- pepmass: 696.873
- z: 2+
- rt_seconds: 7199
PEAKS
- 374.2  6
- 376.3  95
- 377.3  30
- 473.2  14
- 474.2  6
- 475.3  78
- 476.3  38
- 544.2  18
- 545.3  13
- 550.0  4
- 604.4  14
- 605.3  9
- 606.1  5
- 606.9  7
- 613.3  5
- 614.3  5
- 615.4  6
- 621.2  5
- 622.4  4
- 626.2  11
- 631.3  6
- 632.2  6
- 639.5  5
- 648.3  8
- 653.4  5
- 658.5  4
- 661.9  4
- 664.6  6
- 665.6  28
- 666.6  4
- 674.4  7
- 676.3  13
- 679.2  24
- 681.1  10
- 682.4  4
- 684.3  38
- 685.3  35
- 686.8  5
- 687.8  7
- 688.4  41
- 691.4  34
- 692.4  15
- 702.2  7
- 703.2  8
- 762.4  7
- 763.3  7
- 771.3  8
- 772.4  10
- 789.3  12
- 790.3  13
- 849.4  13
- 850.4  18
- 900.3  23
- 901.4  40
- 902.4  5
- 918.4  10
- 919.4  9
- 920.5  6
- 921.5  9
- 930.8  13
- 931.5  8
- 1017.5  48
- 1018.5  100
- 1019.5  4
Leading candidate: (ac)-TTEVASASEVK(tmt), probability 0.99
Monoisotopic mass: 1391.7347 Da; Share of listed intensity explained: 45%; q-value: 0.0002; Protein match: Erythrocyte membrane protein band 4.1-like 2 (Epb41l2, A0A0G2K162)
Peaks accounted for: b3 = 374.2; y1 = 376.3; y1 iso1 = 377.3; b4 = 473.2; y2 = 475.3; b5 = 544.2; y3 = 604.4; b6 = 631.3; b7-H2O = 684.3; parent-H2O++ = 687.8; y4 = 691.4; y4 iso1 = 692.4; b7 = 702.2; y5 = 762.4; b8-H2O = 771.3; b8 = 789.3; y6 = 849.4; b9-H2O = 900.3; b9 = 918.4; b10 = 1017.5

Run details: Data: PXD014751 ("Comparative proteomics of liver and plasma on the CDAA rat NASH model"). Sample origin: Rattus norvegicus. Experimental condition: strain: Han Wistar (RjHan:WI); time: 12 weeks on diet; diet: CDAA and CSAA animals mixed in one TMT plex. Peptides were produced with trypsin as the protease. How were the spectra acquired? On Orbitrap Fusion Lumos, using CID. The fragment scans are low resolution (about ±0.5 m/z).